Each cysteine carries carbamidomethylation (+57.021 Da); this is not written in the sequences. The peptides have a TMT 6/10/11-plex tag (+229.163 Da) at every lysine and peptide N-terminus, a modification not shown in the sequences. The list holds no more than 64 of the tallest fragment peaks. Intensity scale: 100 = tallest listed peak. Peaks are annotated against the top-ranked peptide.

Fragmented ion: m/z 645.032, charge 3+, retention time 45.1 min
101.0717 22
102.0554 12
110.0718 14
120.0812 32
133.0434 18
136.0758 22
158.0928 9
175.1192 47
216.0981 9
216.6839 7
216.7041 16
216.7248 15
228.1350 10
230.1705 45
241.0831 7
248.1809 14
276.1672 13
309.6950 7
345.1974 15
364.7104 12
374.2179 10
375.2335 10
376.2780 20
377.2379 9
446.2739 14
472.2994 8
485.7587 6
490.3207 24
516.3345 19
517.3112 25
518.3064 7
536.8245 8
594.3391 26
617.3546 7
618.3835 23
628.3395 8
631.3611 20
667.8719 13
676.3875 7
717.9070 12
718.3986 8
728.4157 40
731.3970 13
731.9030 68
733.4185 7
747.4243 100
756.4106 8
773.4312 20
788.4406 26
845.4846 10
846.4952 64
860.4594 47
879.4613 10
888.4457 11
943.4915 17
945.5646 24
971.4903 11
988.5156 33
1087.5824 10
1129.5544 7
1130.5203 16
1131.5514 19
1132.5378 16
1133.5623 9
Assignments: [(101.07, "Imm-Q"), (102.06, "Imm-E"), (120.08, "Imm-F"), (158.09, "y1-NH3"), (175.12, "y1"), (216.10, "int QS"), (228.14, "int VQ"), (230.17, "tag ion"), (276.17, "y2"), (375.23, "y3"), (377.24, "b1"), (446.27, "y4"), (485.76, "y9-H2O^2+"), (490.32, "b2"), (517.31, "y5"), (618.38, "b3"), (628.34, "y6-NH3"), (747.42, "b4"), (756.41, "y7-NH3"), (773.43, "y7"), (846.50, "b5"), (860.46, "y8"), (945.56, "b6"), (971.49, "y9-NH3"), (988.52, "y9"), (1087.58, "y10")]
Leading candidate: FIQEVVQSQQAAVTR [high]
Modified residues: only the fixed ones
Intensity explained: 52%
Cleavages seen: 13 of 14
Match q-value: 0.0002
Protein match: Rho guanine nucleotide exchange factor 1 (Arhgef1, Q9Z1I6)
Taxon: Rattus norvegicus
Precursor neutral mass: 1932.074 Da

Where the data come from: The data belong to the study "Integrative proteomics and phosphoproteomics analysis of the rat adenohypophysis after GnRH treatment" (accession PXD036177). The sample was prepared from Rattus norvegicus. Sample details: material: adenohypophysis; multiplexed conditions: negative control and GnRH (gonadorelin) treated. Protein cleavage by trypsin. Instrument and fragmentation method: Q Exactive HF, HCD.